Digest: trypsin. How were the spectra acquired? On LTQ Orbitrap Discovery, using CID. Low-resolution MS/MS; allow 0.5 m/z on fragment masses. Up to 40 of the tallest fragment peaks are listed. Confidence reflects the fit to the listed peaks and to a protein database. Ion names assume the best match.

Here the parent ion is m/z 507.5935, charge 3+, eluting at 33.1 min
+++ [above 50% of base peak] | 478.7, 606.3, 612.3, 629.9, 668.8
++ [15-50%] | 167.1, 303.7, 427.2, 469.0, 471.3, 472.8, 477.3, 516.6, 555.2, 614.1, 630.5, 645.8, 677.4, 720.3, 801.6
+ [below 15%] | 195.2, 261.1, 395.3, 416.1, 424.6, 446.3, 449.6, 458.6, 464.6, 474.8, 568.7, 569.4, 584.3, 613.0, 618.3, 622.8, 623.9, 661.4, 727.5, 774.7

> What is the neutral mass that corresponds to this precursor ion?
First m/z − 1.00728, then × 3: 1519.759 Da.

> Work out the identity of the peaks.
167.1 b2-H2O; 303.7 y5++; 395.3 y3; 458.6 b8++; 478.7 y12+++; 606.3 y5; 612.3 y10++; 645.8 b11++; 668.8 y11++; 720.3 y6; 801.6 b7

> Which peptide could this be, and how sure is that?
* SPINNFKNPNYGR	very strong, 99%

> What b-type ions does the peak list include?
b7, b8 and b11.

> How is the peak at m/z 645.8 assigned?
m/z 645.8 corresponds to b11++, i.e. the first 11 residues (SPINNFKNPNY), charge 2+.